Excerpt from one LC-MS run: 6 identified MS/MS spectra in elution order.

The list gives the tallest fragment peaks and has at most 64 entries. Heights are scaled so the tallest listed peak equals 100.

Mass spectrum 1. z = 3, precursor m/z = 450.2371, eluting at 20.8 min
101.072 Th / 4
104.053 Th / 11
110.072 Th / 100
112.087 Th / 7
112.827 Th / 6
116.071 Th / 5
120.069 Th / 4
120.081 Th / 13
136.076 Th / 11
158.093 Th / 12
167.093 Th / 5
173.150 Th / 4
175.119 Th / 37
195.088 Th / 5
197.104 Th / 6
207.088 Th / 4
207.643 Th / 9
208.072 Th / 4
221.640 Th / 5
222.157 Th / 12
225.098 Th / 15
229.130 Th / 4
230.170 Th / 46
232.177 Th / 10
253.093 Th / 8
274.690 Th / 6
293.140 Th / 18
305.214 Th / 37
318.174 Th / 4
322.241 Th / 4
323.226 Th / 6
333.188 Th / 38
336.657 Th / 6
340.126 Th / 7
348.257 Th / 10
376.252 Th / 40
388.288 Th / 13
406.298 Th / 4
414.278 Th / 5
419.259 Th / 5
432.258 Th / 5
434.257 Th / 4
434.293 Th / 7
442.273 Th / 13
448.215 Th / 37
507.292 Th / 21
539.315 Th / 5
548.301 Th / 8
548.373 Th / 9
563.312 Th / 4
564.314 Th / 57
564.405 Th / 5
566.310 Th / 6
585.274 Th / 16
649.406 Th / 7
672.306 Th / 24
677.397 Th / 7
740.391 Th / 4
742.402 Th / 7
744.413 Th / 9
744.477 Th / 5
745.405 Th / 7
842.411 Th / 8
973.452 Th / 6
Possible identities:
- [TMTpro]-AMGISHDSAR, almost certain
PTMs: a TMTpro tag on the N-terminus
Precursor error: +0.4 ppm
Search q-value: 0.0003
Interpreted peaks:
104.053  immonium M
110.072  immonium H
112.087  immonium R-NH3
158.093  y(1)-NH3
175.119  y(1)
197.104  SH-CO internal
207.088  SH-H2O internal
225.098  SH internal
229.130  y(2)-NH3
253.093  HD internal
293.140  y(5)²⁺
305.214  whole tag
333.188  y(3)
336.657  y(6)²⁺
340.126  SHD internal
348.257  a(1)
376.252  b(1)
448.215  y(4)
507.292  b(2)
564.314  b(3)
585.274  y(5)
649.406  a(4)
672.306  y(6)
677.397  b(4)
842.411  y(8)
973.452  y(9)

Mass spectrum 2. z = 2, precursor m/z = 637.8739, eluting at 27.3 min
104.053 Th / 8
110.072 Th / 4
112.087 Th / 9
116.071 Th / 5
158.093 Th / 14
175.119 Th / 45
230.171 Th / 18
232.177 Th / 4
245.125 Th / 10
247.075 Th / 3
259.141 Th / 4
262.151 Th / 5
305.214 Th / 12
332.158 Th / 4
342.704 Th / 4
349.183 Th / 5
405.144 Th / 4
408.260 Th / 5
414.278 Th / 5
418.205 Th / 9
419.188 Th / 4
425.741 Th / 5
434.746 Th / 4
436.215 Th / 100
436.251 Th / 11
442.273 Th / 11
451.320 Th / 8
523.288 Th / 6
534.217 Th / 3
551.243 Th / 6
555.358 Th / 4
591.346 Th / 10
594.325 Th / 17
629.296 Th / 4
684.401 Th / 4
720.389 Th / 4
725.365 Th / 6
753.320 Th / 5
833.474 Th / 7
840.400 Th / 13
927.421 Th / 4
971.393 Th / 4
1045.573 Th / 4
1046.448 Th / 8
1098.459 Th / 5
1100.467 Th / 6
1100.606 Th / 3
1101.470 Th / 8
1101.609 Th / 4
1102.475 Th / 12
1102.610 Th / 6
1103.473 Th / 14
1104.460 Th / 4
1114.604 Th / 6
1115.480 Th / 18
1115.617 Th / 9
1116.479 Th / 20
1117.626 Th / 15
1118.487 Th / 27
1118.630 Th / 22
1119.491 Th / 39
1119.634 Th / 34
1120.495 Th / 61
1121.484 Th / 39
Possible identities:
- [TMTpro]-HIETTLTR, almost certain
PTMs: a TMTpro tag on the N-terminus
Precursor error: +1.4 ppm
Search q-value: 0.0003
Interpreted peaks:
110.072  immonium H
112.087  immonium R-NH3
158.093  y(1)-NH3
175.119  y(1)
259.141  y(2)-NH3
305.214  whole tag
414.278  a(1)
434.746  b(5)-H2O²⁺
442.273  b(1)
555.358  b(2)
591.346  y(5)
684.401  b(3)
720.389  y(6)
833.474  y(7)
Probably mixed in: [TMTpro]-MSAMDSSSR, charge 2, m/z 638.30; its peaks: y(2) 262.151, y(3) 349.183, y(4) 436.215, b(2) 523.288, y(5) 551.243, b(3) 594.325, b(4) 725.365, y(7) 753.320, b(6) 927.421

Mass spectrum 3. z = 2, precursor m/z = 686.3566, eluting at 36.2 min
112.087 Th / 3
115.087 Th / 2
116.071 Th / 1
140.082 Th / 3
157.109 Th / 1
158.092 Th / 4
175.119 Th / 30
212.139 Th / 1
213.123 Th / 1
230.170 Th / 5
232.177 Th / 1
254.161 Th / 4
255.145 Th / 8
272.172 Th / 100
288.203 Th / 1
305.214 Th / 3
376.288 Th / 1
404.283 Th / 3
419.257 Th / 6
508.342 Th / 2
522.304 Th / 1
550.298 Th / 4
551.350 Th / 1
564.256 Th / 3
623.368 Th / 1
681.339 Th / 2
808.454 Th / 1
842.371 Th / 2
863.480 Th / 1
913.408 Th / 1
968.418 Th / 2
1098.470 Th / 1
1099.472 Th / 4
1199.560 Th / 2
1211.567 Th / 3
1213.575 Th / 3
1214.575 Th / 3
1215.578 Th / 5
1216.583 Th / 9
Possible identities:
- [TMTpro]-VFQEC[Carbamidomethyl]QTR, almost certain
PTMs: a TMTpro tag on the N-terminus and carbamidomethylation on C5
Precursor error: +3.6 ppm
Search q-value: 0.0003
Interpreted peaks:
112.087  immonium R-NH3
157.109  y(1)-H2O
158.092  y(1)-NH3
175.119  y(1)
305.214  whole tag
376.288  a(1)
404.283  b(1)
551.350  b(2)
564.256  y(4)
808.454  b(4)
968.418  y(7)

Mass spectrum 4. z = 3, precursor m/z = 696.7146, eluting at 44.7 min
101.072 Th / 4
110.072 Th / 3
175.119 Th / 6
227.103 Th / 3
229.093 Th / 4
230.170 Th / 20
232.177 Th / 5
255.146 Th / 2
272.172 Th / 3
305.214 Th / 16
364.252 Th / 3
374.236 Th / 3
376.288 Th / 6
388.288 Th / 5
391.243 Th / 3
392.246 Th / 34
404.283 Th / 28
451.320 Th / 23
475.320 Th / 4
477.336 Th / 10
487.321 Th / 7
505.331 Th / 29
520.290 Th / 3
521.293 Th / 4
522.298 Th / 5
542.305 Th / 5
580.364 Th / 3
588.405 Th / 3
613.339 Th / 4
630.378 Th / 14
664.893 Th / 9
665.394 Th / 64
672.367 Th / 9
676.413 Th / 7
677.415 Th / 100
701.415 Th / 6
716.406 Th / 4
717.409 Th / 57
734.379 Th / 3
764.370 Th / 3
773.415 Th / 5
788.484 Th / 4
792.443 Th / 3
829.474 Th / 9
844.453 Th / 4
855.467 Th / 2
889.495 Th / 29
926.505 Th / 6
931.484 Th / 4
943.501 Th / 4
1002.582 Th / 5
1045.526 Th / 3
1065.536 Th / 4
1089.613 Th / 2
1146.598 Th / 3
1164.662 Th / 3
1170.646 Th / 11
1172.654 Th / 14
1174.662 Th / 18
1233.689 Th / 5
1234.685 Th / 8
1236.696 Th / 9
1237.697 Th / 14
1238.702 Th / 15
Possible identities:
- [TMTpro]-VPEAQITNSATPTTTPR, highly likely
PTMs: a TMTpro tag on the N-terminus
Precursor error: +1.7 ppm
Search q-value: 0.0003
Interpreted peaks:
101.072  immonium Q
175.119  y(1)
255.146  y(2)-NH3
272.172  y(2)
305.214  whole tag
376.288  a(1)
404.283  b(1)
630.378  b(3)
672.367  y(6)
701.415  b(4)
773.415  y(7)
829.474  b(5)
844.453  y(8)
931.484  y(9)
1045.526  y(10)
Probably mixed in: [TMTpro]-SLPDPEK[TMTpro], charge 2, m/z 697.41; its peaks: y(1) 451.320, b(2) 505.331, y(2) 580.364, y(3) 677.415, b(4) 717.409, y(4) 792.443, y(5) 889.495, b(6) 943.501, y(6) 1002.582

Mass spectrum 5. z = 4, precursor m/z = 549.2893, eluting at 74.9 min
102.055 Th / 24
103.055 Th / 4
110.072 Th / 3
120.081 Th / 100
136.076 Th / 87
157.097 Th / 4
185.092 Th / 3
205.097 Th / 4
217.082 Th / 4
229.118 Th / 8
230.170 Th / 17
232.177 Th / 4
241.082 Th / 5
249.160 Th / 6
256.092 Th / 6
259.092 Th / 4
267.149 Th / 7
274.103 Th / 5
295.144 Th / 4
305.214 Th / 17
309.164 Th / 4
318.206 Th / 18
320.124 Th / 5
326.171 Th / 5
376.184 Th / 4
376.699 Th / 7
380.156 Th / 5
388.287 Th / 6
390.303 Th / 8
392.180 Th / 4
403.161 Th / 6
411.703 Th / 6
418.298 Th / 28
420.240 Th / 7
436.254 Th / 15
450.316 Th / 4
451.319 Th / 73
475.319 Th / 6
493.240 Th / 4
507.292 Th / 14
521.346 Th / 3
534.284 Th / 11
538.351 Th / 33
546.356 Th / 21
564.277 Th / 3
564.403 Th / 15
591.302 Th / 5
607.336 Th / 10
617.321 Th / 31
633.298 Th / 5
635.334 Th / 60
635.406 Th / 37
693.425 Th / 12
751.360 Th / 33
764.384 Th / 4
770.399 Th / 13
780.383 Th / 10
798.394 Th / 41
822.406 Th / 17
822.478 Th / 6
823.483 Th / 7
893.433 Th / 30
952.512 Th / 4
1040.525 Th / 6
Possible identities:
- [TMTpro]-MAEDAAFFGDTVPSK[TMTpro], almost certain
PTMs: a TMTpro tag on the N-terminus and a TMTpro tag on K15
Precursor error: +0.4 ppm
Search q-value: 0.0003
From protein: Hexokinase-1 (HXK1, Q42525)
Position in protein: 334-348
Interpreted peaks:
102.055  immonium E
120.081  immonium F
256.092  GDT-H2O internal
274.103  GDT internal
305.214  whole tag
318.206  y(3)²⁺
320.124  FGD internal
436.254  b(1)
451.319  y(1)
507.292  b(2)
538.351  y(2)
635.406  y(3)
751.360  b(4)
822.406  b(5)
893.433  b(6)

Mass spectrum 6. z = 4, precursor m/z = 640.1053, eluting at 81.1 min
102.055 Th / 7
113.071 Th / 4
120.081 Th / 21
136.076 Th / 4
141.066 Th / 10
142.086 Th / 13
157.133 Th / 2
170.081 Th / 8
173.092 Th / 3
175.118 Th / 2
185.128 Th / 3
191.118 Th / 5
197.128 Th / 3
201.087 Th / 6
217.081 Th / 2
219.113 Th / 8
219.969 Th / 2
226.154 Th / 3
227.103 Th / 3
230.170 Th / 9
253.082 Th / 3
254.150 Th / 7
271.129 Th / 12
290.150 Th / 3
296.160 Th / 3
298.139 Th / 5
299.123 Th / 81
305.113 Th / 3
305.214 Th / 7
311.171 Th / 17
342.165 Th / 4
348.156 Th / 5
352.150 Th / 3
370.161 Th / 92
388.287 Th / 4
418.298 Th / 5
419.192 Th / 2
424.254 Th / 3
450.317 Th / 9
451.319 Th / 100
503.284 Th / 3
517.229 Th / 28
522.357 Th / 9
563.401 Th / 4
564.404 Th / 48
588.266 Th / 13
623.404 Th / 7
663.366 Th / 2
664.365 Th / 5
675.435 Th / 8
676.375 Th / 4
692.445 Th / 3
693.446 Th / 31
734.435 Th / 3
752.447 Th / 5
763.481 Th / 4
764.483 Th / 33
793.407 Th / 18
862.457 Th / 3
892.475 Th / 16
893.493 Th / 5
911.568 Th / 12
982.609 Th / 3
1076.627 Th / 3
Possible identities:
- [TMTpro]-IMDEVIAISSEEAIETAK[TMTpro], highly likely
PTMs: a TMTpro tag on the N-terminus and a TMTpro tag on K18
Precursor error: +2.6 ppm
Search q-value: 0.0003
Interpreted peaks:
102.055  immonium E
305.214  whole tag
418.298  b(1)
451.319  y(1)
522.357  y(2)
623.404  y(3)
664.365  b(3)
734.435  y(4)-H2O
752.447  y(4)
793.407  b(4)
892.475  b(5)

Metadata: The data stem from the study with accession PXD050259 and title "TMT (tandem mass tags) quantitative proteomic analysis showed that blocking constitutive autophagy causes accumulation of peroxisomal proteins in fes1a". Species: Arabidopsis thaliana. Experimental condition: material: seedlings; medium: MS solid medium. Peptides were produced with trypsin as the protease. MS instrument: Q Exactive HF | fragmentation: HCD.